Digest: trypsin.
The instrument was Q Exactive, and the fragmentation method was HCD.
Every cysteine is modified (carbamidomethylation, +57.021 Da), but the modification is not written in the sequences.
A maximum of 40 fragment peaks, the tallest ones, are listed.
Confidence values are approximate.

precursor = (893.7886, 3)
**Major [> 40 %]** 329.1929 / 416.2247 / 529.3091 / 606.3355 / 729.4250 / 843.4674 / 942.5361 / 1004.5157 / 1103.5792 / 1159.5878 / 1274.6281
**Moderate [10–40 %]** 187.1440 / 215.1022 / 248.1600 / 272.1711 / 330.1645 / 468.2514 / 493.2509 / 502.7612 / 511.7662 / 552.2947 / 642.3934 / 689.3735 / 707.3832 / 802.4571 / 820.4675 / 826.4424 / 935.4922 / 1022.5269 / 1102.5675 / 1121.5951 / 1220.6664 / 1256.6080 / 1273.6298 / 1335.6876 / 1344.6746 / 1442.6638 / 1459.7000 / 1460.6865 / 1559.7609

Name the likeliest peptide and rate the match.
LGNHAITIDSVVDANGCVNSLISGPR, very high

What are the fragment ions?
215.1022 [VD internal]; 272.1711 [y2]; 329.1929 [y3]; 330.1645 [TID internal]; 416.2247 [y4]; 468.2514 [b9++]; 493.2509 [b5]; 502.7612 [b10-H2O++]; 511.7662 [b10++]; 529.3091 [y5]; 552.2947 [b11-H2O++]; 606.3355 [b6]; 642.3934 [y6]; 689.3735 [b7-H2O]; 707.3832 [b7]; 729.4250 [y7]; 802.4571 [b8-H2O]; 820.4675 [b8]; 826.4424 [y8-NH3]; 843.4674 [y8]; 935.4922 [b9]; 942.5361 [y9]; 1004.5157 [b10-H2O]; 1022.5269 [b10]; 1102.5675 [y10]; 1103.5792 [b11-H2O]; 1121.5951 [b11]; 1159.5878 [y11]; 1220.6664 [b12]; 1256.6080 [y12-NH3]; 1273.6298 [y12]; 1274.6281 [y25-H2O++]; 1335.6876 [b13]; 1344.6746 [y13]; 1442.6638 [y14-NH3]; 1459.7000 [y14]

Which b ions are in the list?
b5, b6, b7, b8, b9, b10, b11, b12 and b13.

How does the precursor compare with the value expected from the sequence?
The expected m/z is 893.7888, making the error -0.2 ppm.